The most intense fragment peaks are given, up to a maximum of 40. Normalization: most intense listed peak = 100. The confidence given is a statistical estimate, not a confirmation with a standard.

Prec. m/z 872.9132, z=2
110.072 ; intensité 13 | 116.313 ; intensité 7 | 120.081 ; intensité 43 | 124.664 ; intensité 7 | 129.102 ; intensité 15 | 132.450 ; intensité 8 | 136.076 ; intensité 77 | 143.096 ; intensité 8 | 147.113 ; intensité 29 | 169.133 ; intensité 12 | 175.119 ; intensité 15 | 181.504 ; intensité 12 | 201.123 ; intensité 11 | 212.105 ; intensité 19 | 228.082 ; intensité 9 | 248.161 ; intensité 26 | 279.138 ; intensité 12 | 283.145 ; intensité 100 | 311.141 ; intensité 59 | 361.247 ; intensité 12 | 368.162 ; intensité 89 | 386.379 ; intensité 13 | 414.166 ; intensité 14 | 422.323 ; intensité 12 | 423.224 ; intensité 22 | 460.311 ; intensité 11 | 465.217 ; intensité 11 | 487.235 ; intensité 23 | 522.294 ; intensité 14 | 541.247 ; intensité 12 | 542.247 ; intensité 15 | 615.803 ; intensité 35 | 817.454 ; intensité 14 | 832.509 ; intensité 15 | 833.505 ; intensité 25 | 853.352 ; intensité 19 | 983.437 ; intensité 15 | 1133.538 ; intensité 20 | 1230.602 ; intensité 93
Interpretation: YFGFPSNDNNEVITK
How sure: confident
Molecular formula: C79H113N19O26
Monoisotopic mass: 1743.8104 Da
Explained intensity: 66%
Bonds covered: 9 of 14
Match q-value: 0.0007
Protein match: DREF transcription factor (Dref, O96083)
Protein positions: 40-54
Measured neutral mass: 1743.812 Da
Order not shown by the fragments: Y1-F2, S6-D8, N9-E11
Ions assigned:
y1 147.11
y2 248.16
y3 361.25
y4 460.31
y7 817.45
y10 1133.54
y11 1230.60
y11²⁺ 615.80
b2 311.14
b3 368.16
y1-H2O 129.10
a2 283.15
int. PSND 414.17
Imm-F 120.08
Imm-Y 136.08

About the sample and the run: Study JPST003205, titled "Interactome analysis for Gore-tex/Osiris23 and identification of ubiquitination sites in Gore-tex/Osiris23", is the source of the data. Species: Drosophila melanogaster. Recorded for this sample: strain: Schneider 2 (S2) cells; material: cultured cells; medium: Sf-900II serum-free medium. For digestion, trypsin was used.